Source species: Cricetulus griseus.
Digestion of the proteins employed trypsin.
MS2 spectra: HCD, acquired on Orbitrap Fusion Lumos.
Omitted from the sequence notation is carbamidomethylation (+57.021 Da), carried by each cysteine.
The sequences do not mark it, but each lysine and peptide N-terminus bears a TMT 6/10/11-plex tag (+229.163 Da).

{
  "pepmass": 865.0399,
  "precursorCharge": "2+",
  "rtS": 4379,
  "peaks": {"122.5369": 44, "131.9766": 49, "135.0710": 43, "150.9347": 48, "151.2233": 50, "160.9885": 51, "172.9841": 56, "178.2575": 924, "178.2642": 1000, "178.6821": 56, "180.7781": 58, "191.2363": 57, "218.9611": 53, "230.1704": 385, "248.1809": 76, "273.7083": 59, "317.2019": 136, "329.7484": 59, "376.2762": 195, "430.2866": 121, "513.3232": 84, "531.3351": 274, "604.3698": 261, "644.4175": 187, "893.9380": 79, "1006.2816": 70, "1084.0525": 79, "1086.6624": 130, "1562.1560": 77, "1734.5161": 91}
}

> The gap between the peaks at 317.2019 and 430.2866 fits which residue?
For a gap of 113.0847, the match is leucine or isoleucine (L/I), with residue mass 113.0841.

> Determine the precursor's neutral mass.
1728.065 Da, obtained as 2 × (m/z − 1.00728).

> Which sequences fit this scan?
SLTLPALSLPMK
Estimated confidence: secure, 99%
Not ruled out: none close

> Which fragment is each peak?
m/z 230.17: intact tag
m/z 317.20: b1
m/z 376.28: y1
m/z 430.29: b2
m/z 513.32: b3-H2O
m/z 531.34: b3
m/z 604.37: y3
m/z 644.42: b4

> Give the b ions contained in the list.
b1, b2, b3 and b4.

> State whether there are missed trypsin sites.
It has none.

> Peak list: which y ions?
y1 and y3.

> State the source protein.
Cdc42 GTPase-activating protein (Arhgap31, G3I1K2), residues 234 to 245; it is shared, with other genes numbering 1.